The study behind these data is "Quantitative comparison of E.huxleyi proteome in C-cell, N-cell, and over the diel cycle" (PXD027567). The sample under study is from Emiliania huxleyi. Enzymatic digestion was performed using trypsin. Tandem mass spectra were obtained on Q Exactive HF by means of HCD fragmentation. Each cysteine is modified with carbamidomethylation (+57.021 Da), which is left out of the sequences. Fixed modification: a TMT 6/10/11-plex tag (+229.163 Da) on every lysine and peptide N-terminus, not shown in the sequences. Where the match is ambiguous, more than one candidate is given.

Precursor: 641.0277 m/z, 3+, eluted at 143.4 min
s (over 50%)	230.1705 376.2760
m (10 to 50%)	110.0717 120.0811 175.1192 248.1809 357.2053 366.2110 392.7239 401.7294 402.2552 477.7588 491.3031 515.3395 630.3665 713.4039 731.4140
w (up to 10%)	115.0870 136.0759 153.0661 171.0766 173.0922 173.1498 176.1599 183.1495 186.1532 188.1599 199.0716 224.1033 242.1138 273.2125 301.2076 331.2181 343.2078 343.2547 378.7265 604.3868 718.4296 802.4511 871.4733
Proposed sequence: TALDTASTAAANLDK (99%)
Chemical formula: C76[13C]8H143N19[15N]2O29
Precursor error: +2.2 ppm
Matched intensity: 58%
Backbone bonds with an ion: 10 of 14
Neutral mass: 1920.061 Da
Marked peaks: int TA (173.0922) | cleaved tag (230.1705) | b1 (331.2181) | y1 (376.2760) | b2 (402.2552) | y2 (491.3031) | b3 (515.3395) | y3 (604.3868) | b4 (630.3665) | b5-H2O (713.4039) | y4 (718.4296) | b5 (731.4140) | b6 (802.4511) | b7-H2O (871.4733)